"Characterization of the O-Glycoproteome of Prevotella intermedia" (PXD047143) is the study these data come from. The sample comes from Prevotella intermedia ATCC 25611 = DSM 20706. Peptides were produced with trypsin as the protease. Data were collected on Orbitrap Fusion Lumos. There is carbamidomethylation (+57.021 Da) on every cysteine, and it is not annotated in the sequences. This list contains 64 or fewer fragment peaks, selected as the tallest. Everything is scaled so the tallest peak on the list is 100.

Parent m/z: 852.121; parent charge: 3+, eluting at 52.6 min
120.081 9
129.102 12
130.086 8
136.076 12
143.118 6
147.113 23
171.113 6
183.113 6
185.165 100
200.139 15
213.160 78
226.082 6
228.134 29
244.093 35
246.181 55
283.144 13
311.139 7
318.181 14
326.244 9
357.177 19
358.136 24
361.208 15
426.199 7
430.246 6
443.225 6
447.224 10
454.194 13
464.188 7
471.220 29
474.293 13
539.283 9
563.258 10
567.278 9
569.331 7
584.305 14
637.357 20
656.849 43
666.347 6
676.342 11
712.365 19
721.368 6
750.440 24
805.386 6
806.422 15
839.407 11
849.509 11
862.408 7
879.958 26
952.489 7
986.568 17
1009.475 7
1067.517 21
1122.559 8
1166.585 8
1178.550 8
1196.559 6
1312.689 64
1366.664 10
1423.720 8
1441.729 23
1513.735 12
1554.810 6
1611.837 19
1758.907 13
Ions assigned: 147.113 -> y1, 246.181 -> y2, 361.208 -> y3, 474.293 -> y4, 637.357 -> y5, 750.440 -> y6, 849.509 -> y7, 986.568 -> y8, 1312.689 -> y11, 656.849 -> y11++, 1441.729 -> y12, 721.368 -> y12++, 1554.810 -> y13, 1611.837 -> y14, 806.422 -> y14++, 1758.907 -> y15, 879.958 -> y15++, 213.160 -> b2, 326.244 -> b3, 569.331 -> b5, 129.102 -> y1-H2O, 130.086 -> y1-NH3, 1423.720 -> y12-H2O, 712.365 -> y12-H2O++, 666.347 -> b6-NH3, 185.165 -> a2, 143.118 -> internal GI-CO, 171.113 -> internal GI, 200.139 -> internal LN-CO, 226.082 -> internal NE-H2O, 228.134 -> internal LN, 244.093 -> internal NE, 318.181 -> internal IFG, 357.177 -> internal LNE, 358.136 -> internal NEN, 447.224 -> internal FGIE, 464.188 -> internal PNDH, 471.220 -> internal LNEN, 563.258 -> internal PNDHV, 676.342 -> internal PNDHVL, 120.081 -> immonium F, 136.076 -> immonium Y
Matches:
1) VILNENIFGIEPNDHVLYLDVK - 99%
PTMs: none
Formula: C118H184N28O35
Source protein: Large ribosomal subunit protein uL4 (rplD, A0A0S3UJA6)
Location: 17-38
Taxon: Prevotella intermedia
Neutral mass: 2553.341 Da
Order not shown by the fragments: V1-I2, N4-E5, N6-I7, P12-D14